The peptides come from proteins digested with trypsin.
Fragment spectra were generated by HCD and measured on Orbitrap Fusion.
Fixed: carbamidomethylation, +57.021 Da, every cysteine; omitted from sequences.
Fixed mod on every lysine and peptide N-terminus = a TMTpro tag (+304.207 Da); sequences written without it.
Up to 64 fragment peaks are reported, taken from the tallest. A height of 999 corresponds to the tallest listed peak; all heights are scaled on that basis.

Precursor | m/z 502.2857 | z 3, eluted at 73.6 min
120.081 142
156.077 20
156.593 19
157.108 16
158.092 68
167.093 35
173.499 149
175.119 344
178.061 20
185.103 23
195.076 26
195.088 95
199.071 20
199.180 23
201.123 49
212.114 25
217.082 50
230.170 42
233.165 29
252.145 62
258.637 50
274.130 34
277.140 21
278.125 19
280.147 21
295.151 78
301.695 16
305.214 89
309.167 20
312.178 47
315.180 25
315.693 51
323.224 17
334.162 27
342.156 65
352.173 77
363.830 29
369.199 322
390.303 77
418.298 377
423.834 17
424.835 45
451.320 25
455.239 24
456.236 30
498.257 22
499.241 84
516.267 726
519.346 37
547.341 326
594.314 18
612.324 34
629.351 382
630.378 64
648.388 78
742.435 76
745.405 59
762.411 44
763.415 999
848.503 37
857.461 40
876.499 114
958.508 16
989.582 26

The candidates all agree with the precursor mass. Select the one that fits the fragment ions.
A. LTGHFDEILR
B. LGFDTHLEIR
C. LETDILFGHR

Best fit: C
b and y ions matched to peaks: 3 for A, 2 for B and 18 for C.

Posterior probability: 0.99
Assignments: 120.081 imm F, 156.593 y2 2+, 157.108 y1-H2O, 158.092 y1-NH3, 167.093 internal GH-CO, 175.119 y1, 185.103 y3 2+, 195.088 internal GH, 199.071 internal TD-H2O, 217.082 internal TD, 258.637 y4 2+, 295.151 y2-NH3, 305.214 whole tag, 312.178 y2, 315.180 y5 2+, 342.156 internal FGH, 352.173 y3-NH3, 369.199 y3, 390.303 a1, 418.298 b1, 455.239 internal LFGH, 498.257 y4-H2O, 499.241 y4-NH3, 516.267 y4, 519.346 a2, 547.341 b2, 612.324 y5-NH3, 629.351 y5, 630.378 b3-H2O, 648.388 b3, 742.435 y6, 745.405 b4-H2O, 763.415 b4, 848.503 a5, 857.461 y7, 876.499 b5, 958.508 y8, 989.582 b6